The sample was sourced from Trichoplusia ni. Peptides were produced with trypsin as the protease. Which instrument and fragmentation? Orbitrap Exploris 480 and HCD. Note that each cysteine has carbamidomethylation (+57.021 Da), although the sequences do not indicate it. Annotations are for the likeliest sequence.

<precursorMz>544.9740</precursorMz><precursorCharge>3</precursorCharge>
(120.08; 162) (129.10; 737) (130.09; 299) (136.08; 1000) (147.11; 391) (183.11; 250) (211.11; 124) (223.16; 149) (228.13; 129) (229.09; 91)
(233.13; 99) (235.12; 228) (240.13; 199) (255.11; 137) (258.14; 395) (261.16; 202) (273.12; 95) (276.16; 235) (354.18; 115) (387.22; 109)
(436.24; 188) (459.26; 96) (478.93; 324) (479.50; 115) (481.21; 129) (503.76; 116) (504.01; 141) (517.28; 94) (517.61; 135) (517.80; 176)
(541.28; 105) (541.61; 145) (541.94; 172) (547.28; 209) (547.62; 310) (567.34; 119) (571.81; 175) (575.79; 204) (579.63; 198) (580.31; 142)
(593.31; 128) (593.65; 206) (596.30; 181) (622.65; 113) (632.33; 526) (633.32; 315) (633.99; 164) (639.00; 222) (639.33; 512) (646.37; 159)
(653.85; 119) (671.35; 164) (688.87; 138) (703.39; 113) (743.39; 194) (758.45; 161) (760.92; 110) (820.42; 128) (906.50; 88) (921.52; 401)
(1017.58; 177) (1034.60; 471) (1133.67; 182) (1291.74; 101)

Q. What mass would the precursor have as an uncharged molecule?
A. That works out to 1631.900 Da: (m/z − 1.00728) × 3.

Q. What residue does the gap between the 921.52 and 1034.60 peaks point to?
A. The spacing comes out at 113.08. That corresponds to leucine or isoleucine (L/I), residue mass 113.08.

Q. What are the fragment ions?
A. 147.11 [y1], 261.16 [y2], 758.45 [y6], 921.52 [y7], 1034.60 [y8], 517.80 [y8^2+], 1133.67 [y9], 567.34 [y9^2+], 1291.74 [y11], 646.37 [y11^2+], 703.39 [y12^2+], 228.13 [b2], 129.10 [y1-H2O], 130.09 [y1-NH3], 1017.58 [y8-NH3], 211.11 [b2-NH3], 240.13 [GTV-H2O internal], 255.11 [NGT-H2O internal], 258.14 [GTV internal], 273.12 [NGT internal], 136.08 [immonium Y]

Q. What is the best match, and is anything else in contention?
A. LNNGTVLYLREVNK (0.99)

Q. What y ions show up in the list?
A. y1, y2, y6, y7, y8, y9, y11 and y12.